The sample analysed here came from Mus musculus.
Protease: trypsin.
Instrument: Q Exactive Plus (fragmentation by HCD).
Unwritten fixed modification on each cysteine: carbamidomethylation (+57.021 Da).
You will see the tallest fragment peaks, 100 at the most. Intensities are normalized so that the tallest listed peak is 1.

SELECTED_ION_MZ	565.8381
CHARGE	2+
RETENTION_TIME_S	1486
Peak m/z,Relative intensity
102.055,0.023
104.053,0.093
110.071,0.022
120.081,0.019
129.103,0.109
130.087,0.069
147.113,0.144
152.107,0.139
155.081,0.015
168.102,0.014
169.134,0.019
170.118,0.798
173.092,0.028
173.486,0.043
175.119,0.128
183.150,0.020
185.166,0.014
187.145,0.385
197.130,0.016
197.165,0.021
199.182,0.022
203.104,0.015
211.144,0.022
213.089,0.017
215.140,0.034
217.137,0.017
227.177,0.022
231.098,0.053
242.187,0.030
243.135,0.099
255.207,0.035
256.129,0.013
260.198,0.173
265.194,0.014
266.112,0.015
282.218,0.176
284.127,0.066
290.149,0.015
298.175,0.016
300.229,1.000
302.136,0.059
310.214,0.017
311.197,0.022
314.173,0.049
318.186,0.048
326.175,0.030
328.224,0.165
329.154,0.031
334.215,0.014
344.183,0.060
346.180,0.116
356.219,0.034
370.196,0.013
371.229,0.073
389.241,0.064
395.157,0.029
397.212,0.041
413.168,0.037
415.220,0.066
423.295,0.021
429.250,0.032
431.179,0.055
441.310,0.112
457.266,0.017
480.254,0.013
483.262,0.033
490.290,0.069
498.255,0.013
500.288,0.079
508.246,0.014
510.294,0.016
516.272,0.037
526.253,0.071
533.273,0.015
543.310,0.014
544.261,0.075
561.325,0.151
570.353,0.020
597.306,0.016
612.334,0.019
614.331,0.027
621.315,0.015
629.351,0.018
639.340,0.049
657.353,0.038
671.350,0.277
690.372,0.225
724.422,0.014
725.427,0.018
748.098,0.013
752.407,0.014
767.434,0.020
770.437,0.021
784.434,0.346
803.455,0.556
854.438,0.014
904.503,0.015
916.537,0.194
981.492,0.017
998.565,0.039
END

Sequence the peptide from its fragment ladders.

The precursor at m/z 565.8381 with charge 2+ has a neutral mass of 1129.662 Da.

Reading from the C-terminal end, the y series starts at water plus a proton (19.018):
y1 147.113: +128.095 = K
y2 260.198: +113.085 = L/I
y3 389.241: +129.043 = E
y4 490.290: +101.049 = T
y5 561.325: +71.035 = A
y6 690.372: +129.047 = E
y7 803.455: +113.083 = L/I
y8 916.537: +113.082 = L/I
How far from the last y ion to MH+? 214.13 = a gap that could be L/I + T

b ions, from the N-terminus, starting at a proton (1.007):
b? 328.224: +327.217 = an unread stretch
b? 441.310: +113.086 = L/I
b? 570.353: +129.043 = E

So far the sequence reads {214.13}LLEATELK, with masses in place of the unread parts. Mass does not tell L from I, so L stands for either.

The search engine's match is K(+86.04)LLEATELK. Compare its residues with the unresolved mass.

214.13 Da is K(+86.04), whose residues add up to 214.132.
The whole peptide comes to 1129.659 Da, against 1129.662 measured.

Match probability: 90%
Marked peaks: immonium E (102.055), y1-H2O+ (129.103), y1-NH3+ (130.087), y1+ (147.113), internal AT-H2O (155.081), internal AT (173.092), a1+ (187.145), internal LL-CO (199.182), internal TE-CO (203.104), internal TE-H2O (213.089), internal LE-CO (215.140), internal LL (227.177), internal TE (231.098), y2-H2O+ (242.187), internal LE (243.135), y2+ (260.198), internal EAT-H2O (284.127), a2+ (300.229), internal EAT (302.136), b2-H2O+ (310.214), b2-NH3+ (311.197), internal LEA (314.173), internal TEL-H2O (326.175), b2+ (328.224), internal TEL (344.183), internal LLE (356.219), y3-H2O+ (371.229), y3+ (389.241), internal LEAT (415.220), b3-H2O+ (423.295), internal EATE (431.179), b3+ (441.310), y4+ (490.290), y5-H2O+ (543.310), y5+ (561.325), b4+ (570.353), y6+ (690.372), b6-H2O+ (724.422), y7+ (803.455), y8+ (916.537)